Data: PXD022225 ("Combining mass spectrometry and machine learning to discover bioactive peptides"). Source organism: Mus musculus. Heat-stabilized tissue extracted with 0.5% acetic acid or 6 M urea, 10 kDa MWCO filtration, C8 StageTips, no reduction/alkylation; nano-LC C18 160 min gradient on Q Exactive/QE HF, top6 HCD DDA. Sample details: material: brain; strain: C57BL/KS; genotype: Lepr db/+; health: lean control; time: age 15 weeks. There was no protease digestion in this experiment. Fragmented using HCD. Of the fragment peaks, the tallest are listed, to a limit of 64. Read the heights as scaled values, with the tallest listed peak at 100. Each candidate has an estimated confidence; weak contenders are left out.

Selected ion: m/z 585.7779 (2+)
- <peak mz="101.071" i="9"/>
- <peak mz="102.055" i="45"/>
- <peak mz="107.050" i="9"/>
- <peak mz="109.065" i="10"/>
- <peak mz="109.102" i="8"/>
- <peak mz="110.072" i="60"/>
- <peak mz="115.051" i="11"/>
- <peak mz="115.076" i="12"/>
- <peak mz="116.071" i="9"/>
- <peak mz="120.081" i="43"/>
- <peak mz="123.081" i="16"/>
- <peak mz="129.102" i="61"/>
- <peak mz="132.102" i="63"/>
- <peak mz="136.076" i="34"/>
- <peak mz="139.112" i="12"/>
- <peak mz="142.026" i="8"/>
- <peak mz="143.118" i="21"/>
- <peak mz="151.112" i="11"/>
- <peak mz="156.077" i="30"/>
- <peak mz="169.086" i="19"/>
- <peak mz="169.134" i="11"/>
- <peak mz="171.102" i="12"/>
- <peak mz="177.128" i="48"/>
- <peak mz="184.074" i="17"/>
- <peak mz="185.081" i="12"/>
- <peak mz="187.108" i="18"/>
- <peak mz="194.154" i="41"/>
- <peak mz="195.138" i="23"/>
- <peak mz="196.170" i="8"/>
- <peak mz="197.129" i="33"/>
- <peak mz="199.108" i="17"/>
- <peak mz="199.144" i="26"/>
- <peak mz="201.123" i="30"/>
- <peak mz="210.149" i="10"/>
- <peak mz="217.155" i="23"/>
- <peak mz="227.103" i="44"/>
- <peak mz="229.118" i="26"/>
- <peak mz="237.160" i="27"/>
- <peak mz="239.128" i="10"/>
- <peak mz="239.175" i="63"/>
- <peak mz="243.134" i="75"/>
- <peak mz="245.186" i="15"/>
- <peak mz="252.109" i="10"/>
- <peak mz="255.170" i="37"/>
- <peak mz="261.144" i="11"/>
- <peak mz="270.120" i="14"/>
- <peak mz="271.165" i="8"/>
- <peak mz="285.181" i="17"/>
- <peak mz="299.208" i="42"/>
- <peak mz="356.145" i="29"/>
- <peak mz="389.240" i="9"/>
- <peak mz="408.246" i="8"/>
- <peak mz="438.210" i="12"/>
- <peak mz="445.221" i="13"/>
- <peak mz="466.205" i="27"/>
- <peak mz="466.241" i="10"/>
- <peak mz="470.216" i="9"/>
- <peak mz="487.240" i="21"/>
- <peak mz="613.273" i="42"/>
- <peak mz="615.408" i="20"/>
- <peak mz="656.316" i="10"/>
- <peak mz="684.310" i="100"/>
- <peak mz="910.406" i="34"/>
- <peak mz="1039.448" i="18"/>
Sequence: DVNHFAPEEL - almost certain
Mods: none | Formula: C52H75N13O18 | Theoretical neutral mass: 1169.5353 Da | Precursor error: +5.1 ppm | Explained intensity: 39% | Bond coverage: 5 of 9 | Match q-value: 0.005 | Observed mass: 1169.541 Da | Order not shown by the fragments: D1-H4, P7-E8
Ions assigned: 102.06 (Imm-E); 110.07 (Imm-H); 120.08 (Imm-F); 132.10 (y1); 187.11 (a2); 243.13 (y2-18); 261.14 (y2); 356.15 (int PEE); 438.21 (a4); 466.21 (b4); 470.22 (y8-17^2); 487.24 (y4); 613.27 (b5); 656.32 (a6); 684.31 (b6); 910.41 (b8); 1039.45 (b9)